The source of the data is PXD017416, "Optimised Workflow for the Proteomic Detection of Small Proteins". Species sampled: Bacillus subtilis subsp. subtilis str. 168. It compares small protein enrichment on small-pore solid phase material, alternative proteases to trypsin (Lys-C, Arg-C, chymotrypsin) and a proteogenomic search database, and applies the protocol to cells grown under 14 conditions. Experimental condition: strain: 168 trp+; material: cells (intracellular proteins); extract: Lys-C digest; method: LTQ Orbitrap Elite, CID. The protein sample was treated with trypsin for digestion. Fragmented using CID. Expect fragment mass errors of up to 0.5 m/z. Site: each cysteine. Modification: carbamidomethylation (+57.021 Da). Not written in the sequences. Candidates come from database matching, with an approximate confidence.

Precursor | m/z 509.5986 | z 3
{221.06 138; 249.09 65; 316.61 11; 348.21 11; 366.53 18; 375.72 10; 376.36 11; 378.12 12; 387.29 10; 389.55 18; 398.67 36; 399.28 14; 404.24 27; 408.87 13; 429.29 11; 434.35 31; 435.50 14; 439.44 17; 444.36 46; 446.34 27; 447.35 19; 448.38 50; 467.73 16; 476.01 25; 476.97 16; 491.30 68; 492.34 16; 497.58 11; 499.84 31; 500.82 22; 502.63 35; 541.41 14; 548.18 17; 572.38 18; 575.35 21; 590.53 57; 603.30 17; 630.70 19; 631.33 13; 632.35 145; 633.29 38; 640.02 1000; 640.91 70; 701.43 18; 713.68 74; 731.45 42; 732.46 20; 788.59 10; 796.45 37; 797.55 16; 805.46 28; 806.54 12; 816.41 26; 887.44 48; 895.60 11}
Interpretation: TFVRYEVGEGIEK, 99%
PTMs: none
Formula: C69H107N17O22
Monoisotopic mass: 1525.7777 Da
Precursor mass error: -2.4 ppm
Intensity explained: 67%
Bond coverage: 7 of 12
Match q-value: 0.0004
Protein: Elongation factor Ts (tsf, P80700)
Taxon: Bacillus subtilis
Precursor neutral mass: 1525.774 Da
Termini: one end was not made by the enzyme
Order not shown by the fragments: R4-E6, G10-K13
Peak annotations: 640.02 (y11^2), 632.35 (y6), 221.06 (a2), 713.68 (y12^2), 249.09 (b2), 590.53 (y10^2), 448.38 (b7^2), 731.45 (y7), 633.29 (y6 iso1), 796.45 (b6), 398.67 (b6^2), 446.34 (y4), 575.35 (y5), 732.46 (y7 iso1), 797.55 (b6 iso1)